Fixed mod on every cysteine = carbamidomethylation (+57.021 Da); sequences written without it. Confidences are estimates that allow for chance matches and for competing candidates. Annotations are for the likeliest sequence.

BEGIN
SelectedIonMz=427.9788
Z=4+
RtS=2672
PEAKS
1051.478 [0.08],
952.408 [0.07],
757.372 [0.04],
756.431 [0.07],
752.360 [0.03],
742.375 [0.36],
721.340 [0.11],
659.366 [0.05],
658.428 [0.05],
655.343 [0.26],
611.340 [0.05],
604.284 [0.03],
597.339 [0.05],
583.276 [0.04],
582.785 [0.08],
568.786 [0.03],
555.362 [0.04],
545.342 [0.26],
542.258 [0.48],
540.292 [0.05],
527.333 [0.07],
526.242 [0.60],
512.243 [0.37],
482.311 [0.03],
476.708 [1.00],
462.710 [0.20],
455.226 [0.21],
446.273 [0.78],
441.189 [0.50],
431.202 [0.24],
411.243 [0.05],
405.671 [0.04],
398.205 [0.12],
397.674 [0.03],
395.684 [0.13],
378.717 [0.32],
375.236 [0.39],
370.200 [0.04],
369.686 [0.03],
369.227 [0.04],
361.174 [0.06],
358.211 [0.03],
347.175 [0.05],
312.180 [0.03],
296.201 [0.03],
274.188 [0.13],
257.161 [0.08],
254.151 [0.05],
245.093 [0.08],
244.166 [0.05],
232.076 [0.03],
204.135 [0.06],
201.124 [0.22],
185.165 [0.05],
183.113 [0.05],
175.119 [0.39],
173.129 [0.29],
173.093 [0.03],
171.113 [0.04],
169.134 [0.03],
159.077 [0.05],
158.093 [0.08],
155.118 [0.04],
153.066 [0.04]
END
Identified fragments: 175.12 -> y1 +R, 274.19 -> y2 +V, 375.24 -> y3 +T, 446.27 -> y4 +A, 545.34 -> y5 +V, 658.43 -> y6 +I, 159.08 -> b2 +AS, 721.34 -> b7, 361.17 -> b7++, 441.19 -> b8++ +C, 952.41 -> b9 +A, 476.71 -> b9++, 1051.48 -> b10 +V, 526.24 -> b10++, 582.79 -> b11++ +I, 158.09 -> y1-NH3, 257.16 -> y2-NH3, 358.21 -> y3-NH3, 527.33 -> y5-H2O, 171.11 -> internal AV, 173.09 -> internal AT, 173.13 -> internal TV-CO, 183.11 -> internal TV-H2O, 201.12 -> internal TV, 232.08 -> internal CA
Rank 1: ASGDRPHCAVIVATVR (confidence 99%)
Mods: only the fixed ones
Formula: C71H121N25O22S
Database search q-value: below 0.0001

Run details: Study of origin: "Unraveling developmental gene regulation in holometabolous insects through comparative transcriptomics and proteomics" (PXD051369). Species sampled: Bombyx mori. Recorded for this sample: material: whole animal; time: pupa, day 3 post-pupation; stage: pupa. The proteins were cleaved with trypsin. Setup: Orbitrap Exploris 480, HCD.